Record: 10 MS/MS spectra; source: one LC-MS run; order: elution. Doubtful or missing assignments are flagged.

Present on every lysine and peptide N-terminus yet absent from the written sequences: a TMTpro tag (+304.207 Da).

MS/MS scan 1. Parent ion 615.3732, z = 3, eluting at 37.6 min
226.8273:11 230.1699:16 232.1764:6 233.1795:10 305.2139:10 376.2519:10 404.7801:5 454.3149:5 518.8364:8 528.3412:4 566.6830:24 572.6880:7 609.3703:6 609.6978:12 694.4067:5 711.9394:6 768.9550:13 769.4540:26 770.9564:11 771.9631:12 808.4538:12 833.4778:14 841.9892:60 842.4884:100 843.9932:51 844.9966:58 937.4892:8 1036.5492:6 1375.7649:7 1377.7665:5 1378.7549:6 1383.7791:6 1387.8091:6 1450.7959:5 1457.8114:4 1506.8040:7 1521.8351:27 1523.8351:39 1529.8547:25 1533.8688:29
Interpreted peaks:
694.4067  y3
808.4538  y4
937.4892  y5
376.2519  b1
404.7801  b2²⁺
454.3149  b3²⁺
518.8364  b4²⁺
609.3703  precursor-H2O³⁺
609.6978  precursor-NH3³⁺
305.2139  tag ion
Proposed sequence: AKVENKDQ 90%
Elemental formula: C62[13C]21H141N15[15N]6O24; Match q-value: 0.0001; Protein match: Organic solvent tolerance-like N-terminal domain-containing protein (Bd0840, Q6MPL1); Location: 334-341; Neutral mass: 1843.098 Da

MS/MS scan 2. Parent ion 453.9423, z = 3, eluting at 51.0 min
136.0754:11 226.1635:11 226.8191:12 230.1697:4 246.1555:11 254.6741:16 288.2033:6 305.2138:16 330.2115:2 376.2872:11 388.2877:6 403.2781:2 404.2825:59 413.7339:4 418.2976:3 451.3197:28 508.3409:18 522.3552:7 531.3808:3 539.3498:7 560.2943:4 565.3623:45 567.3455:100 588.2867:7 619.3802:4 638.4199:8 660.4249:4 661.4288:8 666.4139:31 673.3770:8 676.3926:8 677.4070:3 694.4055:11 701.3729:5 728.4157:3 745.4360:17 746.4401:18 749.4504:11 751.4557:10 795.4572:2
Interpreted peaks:
451.3197  y1
226.1635  y1²⁺
508.3409  y2
254.6741  y2²⁺
565.3623  y3
694.4055  y4
404.2825  b1
567.3455  b2
666.4139  b3
795.4572  b4
676.3926  y4-H2O
376.2872  a1
539.3498  a2
638.4199  a3
136.0754  imm. Y
305.2138  tag ion
Proposed sequence: VYVEGGK 99%
Elemental formula: C50[13C]14H104N10[15N]4O17; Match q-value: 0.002; Protein match: Copper-containing nitrite reductase (Bd2608, Q6MK08); Location: 264-270; Neutral mass: 1358.805 Da

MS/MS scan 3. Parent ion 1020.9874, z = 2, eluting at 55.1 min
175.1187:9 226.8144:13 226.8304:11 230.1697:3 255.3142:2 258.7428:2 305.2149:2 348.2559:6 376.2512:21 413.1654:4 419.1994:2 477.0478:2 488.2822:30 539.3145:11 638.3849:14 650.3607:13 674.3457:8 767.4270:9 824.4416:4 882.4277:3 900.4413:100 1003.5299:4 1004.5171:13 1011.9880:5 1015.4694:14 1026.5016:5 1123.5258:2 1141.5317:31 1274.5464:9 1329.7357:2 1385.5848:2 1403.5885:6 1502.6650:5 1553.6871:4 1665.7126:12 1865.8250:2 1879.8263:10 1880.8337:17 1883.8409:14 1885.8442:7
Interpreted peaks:
175.1187  y1
488.2822  y4
674.3457  y6
900.4413  y8
1015.4694  y9
1274.5464  y12
1403.5885  y13
1502.6650  y14
1665.7126  y15
376.2512  b1
539.3145  b2
638.3849  b3
767.4270  b4
824.4416  b5
1026.5016  b7
1141.5317  b8
1553.6871  b12
882.4277  y8-H2O
1385.5848  y13-H2O
1123.5258  b8-H2O
348.2559  a1
1011.9880  precursor-H2O²⁺
413.1654  int(DPEA)
305.2149  tag ion
Proposed sequence: AYVEGSDDPEADLAER 99%
Elemental formula: C80[13C]7H134N20[15N]2O34; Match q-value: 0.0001; Protein match: DNA topoisomerase 1 (topA, Q6MP96); Location: 449-464; Neutral mass: 2039.960 Da

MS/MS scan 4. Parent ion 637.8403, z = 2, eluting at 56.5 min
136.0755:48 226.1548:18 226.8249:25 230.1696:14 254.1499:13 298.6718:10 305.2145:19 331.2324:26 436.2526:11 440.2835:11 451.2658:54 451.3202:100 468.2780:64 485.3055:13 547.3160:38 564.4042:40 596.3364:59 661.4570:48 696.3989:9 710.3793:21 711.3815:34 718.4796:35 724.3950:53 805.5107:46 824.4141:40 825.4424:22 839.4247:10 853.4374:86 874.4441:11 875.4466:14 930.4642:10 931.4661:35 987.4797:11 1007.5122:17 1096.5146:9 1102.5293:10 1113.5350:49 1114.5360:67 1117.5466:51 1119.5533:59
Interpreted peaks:
451.2658  y3
839.4247  y7
436.2526  b1
824.4141  b5
987.4797  b6
136.0755  imm. Y
305.2145  tag ion
Proposed sequence: MVSSDYLR 90%
Elemental formula: C49[13C]7H92N12[15N]2O17S; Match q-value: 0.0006; Protein match: Putative Flp pilus-assembly TadG-like N-terminal domain-containing protein (Bd0148, Q6MRD9); Location: 707-714; Neutral mass: 1273.666 Da
Likely interfering peptide: YQQEPGVSGPLK/3 at m/z 637.70, with y1 451.3202, y2 564.4042, b2 596.3364, y3 661.4570, y4 718.4796, b3 724.3950, y5 805.5107, b4 853.4374, b6 1007.5122

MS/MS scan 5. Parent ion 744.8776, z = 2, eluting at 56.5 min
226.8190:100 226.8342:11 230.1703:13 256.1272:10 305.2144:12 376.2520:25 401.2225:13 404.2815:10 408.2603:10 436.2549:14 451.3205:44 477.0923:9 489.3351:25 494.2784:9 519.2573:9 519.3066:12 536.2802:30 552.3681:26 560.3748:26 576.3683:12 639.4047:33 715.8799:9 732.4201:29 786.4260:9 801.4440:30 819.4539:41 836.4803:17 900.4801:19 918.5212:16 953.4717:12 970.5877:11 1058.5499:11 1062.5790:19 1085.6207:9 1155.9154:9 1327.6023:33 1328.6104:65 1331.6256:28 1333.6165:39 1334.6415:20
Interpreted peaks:
536.2802  y4
436.2549  b1
953.4717  b6
519.2573  y4-NH3
408.2603  a1
305.2144  tag ion
Proposed sequence: MVGMTEPTYR 60%
Neutral mass: 1487.741 Da
Likely interfering peptide: AIAGDSVSGLGTGGM(+15.99)STK/3 at m/z 745.07, with y1 451.3205, b2 489.3351, y2 552.3681, b3 560.3748, b5 732.4201, b6 819.4539, y6 900.4801, b7 918.5212, y8 1058.5499, b9 1062.5790

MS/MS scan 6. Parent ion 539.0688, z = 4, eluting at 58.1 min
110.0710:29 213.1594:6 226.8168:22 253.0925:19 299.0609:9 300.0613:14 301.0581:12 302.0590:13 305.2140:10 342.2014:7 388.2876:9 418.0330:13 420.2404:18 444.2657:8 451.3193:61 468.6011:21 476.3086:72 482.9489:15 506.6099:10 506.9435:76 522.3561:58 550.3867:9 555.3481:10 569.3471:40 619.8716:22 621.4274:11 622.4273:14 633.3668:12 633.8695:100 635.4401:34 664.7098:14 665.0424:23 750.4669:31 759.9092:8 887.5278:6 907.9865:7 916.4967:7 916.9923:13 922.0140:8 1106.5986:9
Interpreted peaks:
451.3193  y1
522.3561  y2
635.4401  y3
750.4669  y4
887.5278  y5
444.2657  y5²⁺
420.2404  b1
476.3086  b3²⁺
569.3471  b4²⁺
633.8695  b5²⁺
468.6011  b6³⁺
759.9092  b7²⁺
506.9435  b7³⁺
253.0925  int(HD)
110.0710  imm. H
305.2140  tag ion
Proposed sequence: DVKWEHDLAK 99%
Elemental formula: C80[13C]21H160N18[15N]6O26; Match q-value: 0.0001; Protein match: Uncharacterized protein (Bd1240, Q6MNK8); Location: 75-84; Neutral mass: 2152.246 Da

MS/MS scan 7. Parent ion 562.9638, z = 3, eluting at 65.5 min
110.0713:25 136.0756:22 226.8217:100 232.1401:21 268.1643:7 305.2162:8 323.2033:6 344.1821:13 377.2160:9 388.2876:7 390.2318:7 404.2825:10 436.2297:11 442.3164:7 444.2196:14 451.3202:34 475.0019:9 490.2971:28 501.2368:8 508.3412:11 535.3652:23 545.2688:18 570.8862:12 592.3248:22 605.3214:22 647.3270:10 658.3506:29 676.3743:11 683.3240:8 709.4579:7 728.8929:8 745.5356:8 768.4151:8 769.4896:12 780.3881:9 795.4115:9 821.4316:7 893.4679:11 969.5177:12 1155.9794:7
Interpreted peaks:
377.2160  y3
490.2971  y4
676.3743  y5
404.2825  b1
768.4151  b4
136.0756  imm. Y
305.2162  tag ion
Proposed sequence: VSNYNEWITTR 90%
Elemental formula: C69[13C]7H116N18[15N]2O23; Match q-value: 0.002; Protein match: Uncharacterized protein (Bd0086, Q6MRJ3); Location: 167-177; Neutral mass: 1685.870 Da

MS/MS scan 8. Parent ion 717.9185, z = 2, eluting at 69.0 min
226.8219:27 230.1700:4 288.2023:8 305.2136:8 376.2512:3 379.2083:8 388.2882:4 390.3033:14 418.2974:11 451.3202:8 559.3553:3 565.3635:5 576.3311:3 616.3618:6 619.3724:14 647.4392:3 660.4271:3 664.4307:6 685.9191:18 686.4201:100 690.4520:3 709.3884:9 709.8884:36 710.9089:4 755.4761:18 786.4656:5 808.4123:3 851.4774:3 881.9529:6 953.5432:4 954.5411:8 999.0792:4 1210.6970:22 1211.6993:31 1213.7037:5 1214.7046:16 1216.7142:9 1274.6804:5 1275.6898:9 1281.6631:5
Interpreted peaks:
288.2023  y2
755.4761  y7
418.2974  b1
953.5432  y9-CH4SO
616.3618  b3-CH4SO
786.4656  b5-CH4SO
390.3033  a1
685.9191  precursor-CH4SO²⁺
305.2136  tag ion
Proposed sequence: IM(+15.99)DGLPVTIR 90%
Elemental formula: C57[13C]7H112N14[15N]2O18S; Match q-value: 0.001; Protein match: Pyruvate, phosphate dikinase (ppdK, Q6MNT6); Location: 635-644; Neutral mass: 1433.822 Da

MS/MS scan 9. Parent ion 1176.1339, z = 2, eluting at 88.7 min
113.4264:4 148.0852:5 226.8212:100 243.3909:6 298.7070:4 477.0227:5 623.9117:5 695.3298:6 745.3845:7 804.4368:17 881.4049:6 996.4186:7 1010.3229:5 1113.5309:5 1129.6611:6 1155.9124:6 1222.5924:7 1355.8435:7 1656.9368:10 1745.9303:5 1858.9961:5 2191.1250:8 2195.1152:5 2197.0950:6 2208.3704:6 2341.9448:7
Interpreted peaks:
804.4368  y7
1129.6611  y10
1355.8435  y12
1656.9368  y15
695.3298  b4
881.4049  b6
996.4186  b7
1222.5924  b9
Proposed sequence: SGMDGEDLILIVPQGTVFR 90%
Elemental formula: C98[13C]7H172N24[15N]2O32S; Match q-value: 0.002; Protein match: GTPase Obg (obg, Q6MGS5); Location: 79-97; Neutral mass: 2350.253 Da

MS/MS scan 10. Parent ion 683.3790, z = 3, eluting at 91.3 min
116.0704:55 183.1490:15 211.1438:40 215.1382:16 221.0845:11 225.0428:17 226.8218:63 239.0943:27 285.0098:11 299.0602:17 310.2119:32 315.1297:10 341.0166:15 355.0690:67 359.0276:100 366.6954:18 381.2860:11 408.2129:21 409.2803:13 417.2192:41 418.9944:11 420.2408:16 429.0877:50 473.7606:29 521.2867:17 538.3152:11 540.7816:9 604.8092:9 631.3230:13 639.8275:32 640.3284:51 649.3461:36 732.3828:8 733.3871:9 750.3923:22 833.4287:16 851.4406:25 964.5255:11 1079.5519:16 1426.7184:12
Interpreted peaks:
116.0704  y1
215.1382  y2
420.2408  b1
521.2867  b2
649.3461  b3
750.3923  b4
851.4406  b5
964.5255  b6
1079.5519  b7
409.2803  y4-H2O
732.3828  b4-H2O
833.4287  b5-H2O
310.2119  int(VPL)
315.1297  int(DQA)
Proposed sequence: DTQTTLDQAFVPLVVP 99%
Elemental formula: C87[13C]7H151N19[15N]2O29; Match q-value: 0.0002; Protein match: Spb1 gene forserine protease (AJ428902) related protein (Bd2273, Q6MKV4); Location: 125-140; Neutral mass: 2047.115 Da

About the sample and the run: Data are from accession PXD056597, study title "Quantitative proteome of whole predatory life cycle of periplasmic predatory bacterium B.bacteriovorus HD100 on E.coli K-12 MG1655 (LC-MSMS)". Species: Bdellovibrio bacteriovorus HD100. Experimental condition: strain: HD100 and K-12 MG1655; material: cell pellet; genotype: wild type; medium: Ca/HEPES buffer. Proteolytic enzyme: trypsin. Measurements were performed with Orbitrap Fusion Lumos as the instrument.